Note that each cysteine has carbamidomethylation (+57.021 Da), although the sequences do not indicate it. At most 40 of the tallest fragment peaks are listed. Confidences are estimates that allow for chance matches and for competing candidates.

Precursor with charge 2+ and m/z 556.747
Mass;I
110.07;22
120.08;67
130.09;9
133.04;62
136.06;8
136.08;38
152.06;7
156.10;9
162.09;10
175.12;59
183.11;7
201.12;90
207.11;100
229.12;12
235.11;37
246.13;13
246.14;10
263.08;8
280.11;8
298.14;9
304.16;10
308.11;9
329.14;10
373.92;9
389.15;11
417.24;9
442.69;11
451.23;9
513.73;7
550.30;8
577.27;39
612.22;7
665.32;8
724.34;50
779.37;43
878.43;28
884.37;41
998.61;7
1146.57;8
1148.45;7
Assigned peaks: 175.12 y1 +R, 304.16 y2 +E, 417.24 y3 +I, 577.27 y4 +C, 724.34 y5 +F, 884.37 y6 +C, 442.69 y6^2, 229.12 b2 +DL, 389.15 b3 +C, 201.12 a2, 280.11 int. CF-CO, 308.11 int. CF, 120.08 immonium F, 133.04 immonium C(cam)
Candidates:
  DLCFCIER (99%)
PTMs: only the fixed ones
Formula: C46H73N13O15S2
Calculated mass: 1111.4791 Da
Backbone bonds with an ion: 6 of 7
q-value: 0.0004
Neutral mass: 1111.479 Da
Residues the ladder does not order: D1-L2

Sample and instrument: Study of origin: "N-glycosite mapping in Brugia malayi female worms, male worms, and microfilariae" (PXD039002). The sample comes from Brugia malayi. Sample details: material: whole worms; time: adult female; treatment: PNGase F deglycosylation in 18O water; extract: total tryptic peptides (no enrichment). Peptides were produced with trypsin as the protease. Spectra were acquired by HCD fragmentation; the instrument was Q Exactive.